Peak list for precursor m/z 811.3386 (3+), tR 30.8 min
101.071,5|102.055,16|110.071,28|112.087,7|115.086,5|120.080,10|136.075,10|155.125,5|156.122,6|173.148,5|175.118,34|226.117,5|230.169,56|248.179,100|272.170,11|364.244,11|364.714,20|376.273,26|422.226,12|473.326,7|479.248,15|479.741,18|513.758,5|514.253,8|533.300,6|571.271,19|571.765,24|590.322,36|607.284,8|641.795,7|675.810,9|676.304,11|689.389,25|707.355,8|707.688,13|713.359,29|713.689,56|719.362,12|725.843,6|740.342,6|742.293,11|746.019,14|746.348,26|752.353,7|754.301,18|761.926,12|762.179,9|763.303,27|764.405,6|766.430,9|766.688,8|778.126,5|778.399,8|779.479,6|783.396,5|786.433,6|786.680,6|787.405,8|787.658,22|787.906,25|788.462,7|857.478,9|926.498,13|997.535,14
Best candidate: [TMT6plex]-RLNDNDS[Phospho]DAS[Phospho]S[Phospho]VVGGTVTR (98%)
Modified residues: a TMT 6/10/11-plex tag on the N-terminus, phosphorylation on S7, phosphorylation on S10 and phosphorylation on S11; Molecular formula: C85[13C]4H154N28[15N]O44P3; Precursor mass error: -3.4 ppm; Explained intensity: 24%; Backbone bonds with an ion: 7 of 18; From protein: Lamin A (lmna, B3DKC5); Residues the ladder does not order: R1-D4, N5-D6, S7-S11, G15-T18
Interpreted peaks:
230.17	intact tag
590.32	y(6)
175.12	y(1)
689.39	y(7)
364.71	b(4)^2+
571.27	b(8)-H3PO4^2+
479.25	b(6)^2+
857.48	y(9)-H3PO4
112.09	immonium R-NH3
788.46	y(8)
533.30	y(5)
513.76	b(7)-H3PO4^2+

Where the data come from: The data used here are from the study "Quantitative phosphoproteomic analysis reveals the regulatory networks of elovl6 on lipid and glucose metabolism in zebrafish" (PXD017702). The analysed material came from Danio rerio. Recorded for this sample: material: liver; extract: IMAC phosphopeptide enrichment; tmt mix: wild type and elovl6 knockout livers. Proteolysis was carried out with trypsin. MS2 spectra: HCD, acquired on Q Exactive Plus.